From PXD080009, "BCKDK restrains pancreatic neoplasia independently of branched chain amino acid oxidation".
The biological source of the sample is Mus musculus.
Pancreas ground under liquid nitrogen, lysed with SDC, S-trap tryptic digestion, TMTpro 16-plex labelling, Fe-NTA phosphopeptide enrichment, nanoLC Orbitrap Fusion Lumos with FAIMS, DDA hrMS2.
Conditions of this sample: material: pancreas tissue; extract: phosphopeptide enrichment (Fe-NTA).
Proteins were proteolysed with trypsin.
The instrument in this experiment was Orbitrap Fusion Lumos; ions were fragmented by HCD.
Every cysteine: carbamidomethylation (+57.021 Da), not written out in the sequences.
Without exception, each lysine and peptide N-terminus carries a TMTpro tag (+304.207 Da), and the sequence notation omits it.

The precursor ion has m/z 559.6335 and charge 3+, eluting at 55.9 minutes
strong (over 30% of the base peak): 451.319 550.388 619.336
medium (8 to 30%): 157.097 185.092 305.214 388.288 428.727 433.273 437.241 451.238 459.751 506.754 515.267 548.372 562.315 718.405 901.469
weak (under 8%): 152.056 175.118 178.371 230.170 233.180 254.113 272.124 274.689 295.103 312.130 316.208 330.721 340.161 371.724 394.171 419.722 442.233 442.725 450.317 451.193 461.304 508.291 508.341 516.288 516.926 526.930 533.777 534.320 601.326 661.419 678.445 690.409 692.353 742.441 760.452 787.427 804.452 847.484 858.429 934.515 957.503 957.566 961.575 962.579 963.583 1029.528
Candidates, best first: {"QEGVS(ph)NQVK": "firm"}
Chemical formula: C56[13C]14H120N15[15N]4O25P; Mass error: -0.3 ppm; Bond coverage: 7 of 8; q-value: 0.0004; Species: Mus musculus; Measured neutral mass: 1675.879 Da; Residues whose order the peaks leave open: S5-N6
Assignments: int. GV at 157.097, cleaved tag at 305.214, b1 at 433.273, y1 at 451.319, a2 at 534.320, y2 at 550.388, b2 at 562.315, b3-H2O at 601.326, b3 at 619.336, y3-NH3 at 661.419, y3 at 678.445, a4 at 690.409, b4 at 718.405, b5-H3PO4 at 787.427, b6-H3PO4 at 901.469, b7-H3PO4 at 1029.528